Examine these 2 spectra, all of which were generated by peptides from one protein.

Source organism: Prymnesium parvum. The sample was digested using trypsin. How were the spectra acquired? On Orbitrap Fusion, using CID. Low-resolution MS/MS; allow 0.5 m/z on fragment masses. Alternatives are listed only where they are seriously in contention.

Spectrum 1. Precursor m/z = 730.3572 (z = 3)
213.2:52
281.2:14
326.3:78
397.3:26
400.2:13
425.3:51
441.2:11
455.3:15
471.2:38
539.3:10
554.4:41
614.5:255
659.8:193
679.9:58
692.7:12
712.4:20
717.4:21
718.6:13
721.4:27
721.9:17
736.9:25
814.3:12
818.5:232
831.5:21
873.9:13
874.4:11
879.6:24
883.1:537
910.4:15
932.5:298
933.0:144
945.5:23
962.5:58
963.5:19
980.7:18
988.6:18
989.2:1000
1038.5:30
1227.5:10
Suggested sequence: IVLVEYNMPNHPSGVGGYDK 99%
Ions assigned: 539.3 -> y5, 879.6 -> y9, 614.5 -> y12++, 679.9 -> y13++, 736.9 -> y14++, 818.5 -> y15++, 932.5 -> y17++, 989.2 -> y18++, 659.8 -> y18+++, 1038.5 -> y19++, 326.3 -> b3, 425.3 -> b4, 554.4 -> b5, 717.4 -> b6, 831.5 -> b7, 962.5 -> b8, 945.5 -> b8-NH3, 397.3 -> a4, 883.1 -> y16++ or b17++, 718.6 -> b6 isotope, 963.5 -> b8 isotope

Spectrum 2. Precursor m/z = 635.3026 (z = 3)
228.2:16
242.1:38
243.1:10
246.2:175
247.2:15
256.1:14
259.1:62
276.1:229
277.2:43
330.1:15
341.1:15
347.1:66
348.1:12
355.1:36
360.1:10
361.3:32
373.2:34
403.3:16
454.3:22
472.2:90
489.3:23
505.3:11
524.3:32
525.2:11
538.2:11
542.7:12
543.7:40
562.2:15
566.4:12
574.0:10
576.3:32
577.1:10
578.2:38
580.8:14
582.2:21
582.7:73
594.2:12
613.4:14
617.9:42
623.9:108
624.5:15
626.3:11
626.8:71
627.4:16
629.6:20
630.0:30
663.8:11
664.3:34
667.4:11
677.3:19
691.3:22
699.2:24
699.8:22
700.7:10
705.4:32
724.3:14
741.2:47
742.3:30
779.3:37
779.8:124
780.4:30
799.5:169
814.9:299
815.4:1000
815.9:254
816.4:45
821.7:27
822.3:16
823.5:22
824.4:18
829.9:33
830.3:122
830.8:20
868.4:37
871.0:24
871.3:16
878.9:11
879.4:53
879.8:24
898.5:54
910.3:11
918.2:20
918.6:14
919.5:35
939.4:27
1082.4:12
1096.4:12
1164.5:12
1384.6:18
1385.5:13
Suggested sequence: FQAC(cam)AYPDKWIYDVK 99%
Ions assigned: 246.2 -> y2, 361.3 -> y3, 524.3 -> y4, 823.5 -> y6, 779.8 -> y12++, 814.9 -> y13++, 276.1 -> b2, 347.1 -> b3, 578.2 -> b5, 741.2 -> b6, 830.3 -> b13++, 259.1 -> b2-NH3, 525.2 -> y4 isotope

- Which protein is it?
  DUF6815 domain-containing protein (AB1Y20_023403, A0AB34JDR4).

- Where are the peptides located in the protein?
  IVLVEYNMPNHPSGVGGYDK (502-521), FQACAYPDKWIYDVK (1293-1307).

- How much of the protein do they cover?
  3%, that is 35 of 1337 residues.